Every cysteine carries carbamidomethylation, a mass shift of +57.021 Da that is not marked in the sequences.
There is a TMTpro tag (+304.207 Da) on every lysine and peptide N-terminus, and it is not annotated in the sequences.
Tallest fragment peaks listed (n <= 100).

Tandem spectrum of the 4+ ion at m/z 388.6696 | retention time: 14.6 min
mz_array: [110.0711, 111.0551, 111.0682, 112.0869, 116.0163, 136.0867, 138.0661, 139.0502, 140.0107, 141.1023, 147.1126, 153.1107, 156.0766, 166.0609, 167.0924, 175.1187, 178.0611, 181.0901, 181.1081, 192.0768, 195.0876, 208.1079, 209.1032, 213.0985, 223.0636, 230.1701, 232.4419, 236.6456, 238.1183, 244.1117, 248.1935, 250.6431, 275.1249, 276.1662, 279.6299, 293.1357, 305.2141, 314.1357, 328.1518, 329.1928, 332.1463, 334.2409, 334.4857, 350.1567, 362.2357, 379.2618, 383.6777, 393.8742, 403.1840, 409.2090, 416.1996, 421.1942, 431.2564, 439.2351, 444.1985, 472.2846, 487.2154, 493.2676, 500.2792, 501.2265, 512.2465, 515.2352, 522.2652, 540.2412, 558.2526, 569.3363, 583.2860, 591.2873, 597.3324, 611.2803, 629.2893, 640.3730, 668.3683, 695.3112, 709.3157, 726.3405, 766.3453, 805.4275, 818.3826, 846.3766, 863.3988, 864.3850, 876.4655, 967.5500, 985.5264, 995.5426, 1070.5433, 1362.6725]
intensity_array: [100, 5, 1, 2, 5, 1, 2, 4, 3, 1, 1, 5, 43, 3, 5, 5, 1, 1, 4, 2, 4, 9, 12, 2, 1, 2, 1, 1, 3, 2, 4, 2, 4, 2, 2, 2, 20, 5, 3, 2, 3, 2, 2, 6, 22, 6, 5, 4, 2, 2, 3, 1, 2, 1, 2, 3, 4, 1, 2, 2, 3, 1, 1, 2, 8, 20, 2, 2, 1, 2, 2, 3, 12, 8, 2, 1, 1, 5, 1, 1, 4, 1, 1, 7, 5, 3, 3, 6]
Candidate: GCS(+79.97)PAHAHGHH 99%
Chemical formula: C55[13C]7H92N21[15N]2O20PS; Calculated mass: 1550.6523 Da; Measured neutral mass: 1550.649 Da; Order not shown by the fragments: none
Assigned peaks: 110.07 imm. H, 138.07 y1-H2O, 156.08 y1, 167.09 internal-HG-CO, 181.11 internal-AH-CO, 195.09 internal-HG, 209.10 internal-AH, 232.44 y6(3+), 244.11 y4(2+), 275.12 y2-H2O, 279.63 y5(2+), 293.14 y2, 305.21 cleaved tag, 332.15 y3-H2O, 334.24 a1, 350.16 y3, 362.24 b1, 383.68 y7(2+), 403.18 internal-HAHG, 487.22 y4, 522.27 b2, 558.25 y5, 591.29 b3-H3PO4, 695.31 y6, 766.35 y7, 863.40 y8

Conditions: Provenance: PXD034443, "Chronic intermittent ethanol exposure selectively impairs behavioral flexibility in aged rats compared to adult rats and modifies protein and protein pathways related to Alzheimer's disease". The specimen is from Rattus norvegicus. Experimental condition: material: hippocampus; time: aged (70 weeks old at start); extract: phosphopeptide enrichment; tmt mix: ethanol gavage and water gavage rats; fraction: 4. The protease used was trypsin. The instrument in this experiment was Q Exactive HF.